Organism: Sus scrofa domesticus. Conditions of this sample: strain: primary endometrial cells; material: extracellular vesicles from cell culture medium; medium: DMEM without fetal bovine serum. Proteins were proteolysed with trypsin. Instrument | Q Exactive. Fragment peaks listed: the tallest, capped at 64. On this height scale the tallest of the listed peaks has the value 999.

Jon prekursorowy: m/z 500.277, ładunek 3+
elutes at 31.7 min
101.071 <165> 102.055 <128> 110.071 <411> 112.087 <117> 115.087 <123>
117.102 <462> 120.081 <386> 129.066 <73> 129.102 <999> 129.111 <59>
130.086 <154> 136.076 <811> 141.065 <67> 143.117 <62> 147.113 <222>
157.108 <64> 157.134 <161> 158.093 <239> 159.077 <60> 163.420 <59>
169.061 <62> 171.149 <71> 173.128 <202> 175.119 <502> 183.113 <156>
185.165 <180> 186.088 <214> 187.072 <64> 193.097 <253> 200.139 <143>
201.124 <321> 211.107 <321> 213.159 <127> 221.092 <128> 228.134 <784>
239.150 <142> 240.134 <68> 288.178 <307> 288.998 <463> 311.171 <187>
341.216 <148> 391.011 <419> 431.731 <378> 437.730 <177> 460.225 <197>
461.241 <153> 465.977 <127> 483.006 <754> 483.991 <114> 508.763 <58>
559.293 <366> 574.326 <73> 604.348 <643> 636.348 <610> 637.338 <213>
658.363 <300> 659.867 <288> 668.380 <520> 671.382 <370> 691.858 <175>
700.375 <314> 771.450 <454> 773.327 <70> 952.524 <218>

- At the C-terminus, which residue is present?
  R, arginine.

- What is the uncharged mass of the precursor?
  Multiplying (m/z − 1.00728) by 3 gives a neutral mass of 1497.809 Da.

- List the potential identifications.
  VQVRPM(ox)TPLQGTR
How sure: high, 99%

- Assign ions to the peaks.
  {"immonium Q": 101.071, "immonium R-NH3": 112.087, "y1-H2O": 157.108, "y1-NH3": 158.093, "y1": 175.119, "a2": 200.139, "b2-NH3": 211.107, "b2": 228.134, "y4": 461.241, "y9 2+": 508.763, "y5": 574.326, "y11-CH4SO 2+": 604.348, "y11 2+": 636.348, "y12-CH4SO 2+": 668.380, "y6": 671.382, "y12-NH3 2+": 691.858, "y12 2+": 700.375, "y9-CH4SO": 952.524}

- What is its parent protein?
  Small integral membrane protein 5 (A0A8D1TRJ4), residues 139 to 151; number of other genes with the same peptide: 1.

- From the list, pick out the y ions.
  y1, y4, y5, y6, y9, y11 and y12.

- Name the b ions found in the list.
  b2.

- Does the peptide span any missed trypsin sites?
  Zero missed sites.